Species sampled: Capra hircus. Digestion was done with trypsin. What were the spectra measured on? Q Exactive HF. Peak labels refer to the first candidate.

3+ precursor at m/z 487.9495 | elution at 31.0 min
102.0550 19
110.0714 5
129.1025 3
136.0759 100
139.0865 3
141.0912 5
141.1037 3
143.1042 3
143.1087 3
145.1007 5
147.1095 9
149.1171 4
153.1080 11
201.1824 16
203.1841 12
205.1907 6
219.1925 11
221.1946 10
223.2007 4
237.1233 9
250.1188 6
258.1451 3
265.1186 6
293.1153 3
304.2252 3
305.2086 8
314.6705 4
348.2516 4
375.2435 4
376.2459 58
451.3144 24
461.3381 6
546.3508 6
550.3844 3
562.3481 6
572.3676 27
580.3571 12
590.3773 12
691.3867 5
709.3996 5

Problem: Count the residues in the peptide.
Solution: 7 residues long.

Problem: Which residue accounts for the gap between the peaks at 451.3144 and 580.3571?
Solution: The peaks are 129.0427 apart, matching glutamate (E) with residue mass 129.0426.

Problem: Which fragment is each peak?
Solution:
immonium E	102.0550
immonium Y	136.0759
int TY-CO	237.1233
int TY	265.1186
whole tag	305.2086
a1	348.2516
b1	376.2459
y1	451.3144
a2	461.3381
y2-H2O	562.3481
b3-H2O	572.3676
y2	580.3571
b3	590.3773
y3-H2O	691.3867
y3	709.3996

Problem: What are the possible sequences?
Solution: [iTRAQ8plex]-ALTYEEK[iTRAQ8plex] (high)

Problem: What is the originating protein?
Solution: Tubulin-specific chaperone D (TBCD, A0A452FBF4), residues 455 to 461; the same sequence is also encoded elsewhere (other genes: 1).

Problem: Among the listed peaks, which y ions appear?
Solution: y1, y2 and y3.

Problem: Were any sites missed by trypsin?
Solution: Zero.